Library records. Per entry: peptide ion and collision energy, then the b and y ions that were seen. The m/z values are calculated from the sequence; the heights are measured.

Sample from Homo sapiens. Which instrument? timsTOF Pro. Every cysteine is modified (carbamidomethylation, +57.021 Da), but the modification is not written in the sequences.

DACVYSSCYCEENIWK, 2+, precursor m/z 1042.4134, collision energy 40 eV
333.192	73 "y2"
347.102	43 "b3"
446.170	88 "b4"
446.276	18 "y3"
560.319	100 "y4"
609.234	59 "b5"
689.362	35 "y5"
696.266	66 "b6"
783.298	68 "b7"
818.404	45 "y6"
1141.498	8 "y8"
1301.529	48 "y9"
1388.561	54 "y10"
1475.593	72 "y11"

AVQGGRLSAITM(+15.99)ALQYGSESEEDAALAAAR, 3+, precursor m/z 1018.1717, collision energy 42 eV
299.171	67 "b3"
527.804	100 "b11^2"
769.432	34 "b8"
770.350	62 "y15^2"
926.440	45 "y18^2"
999.957	95 "y19^2"
1019.007	79 "b20^2"
1054.600	29 "b11"
1368.661	82 "b27^2"

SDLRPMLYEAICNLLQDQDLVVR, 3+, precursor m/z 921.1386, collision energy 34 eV
373.256	100 "y3"
588.790	62 "b10^2"
729.425	42 "y6"
838.910	41 "b14^2"
844.452	33 "y7"
959.482	42 "b16^2"
972.511	40 "y8"
1085.595	18 "y9"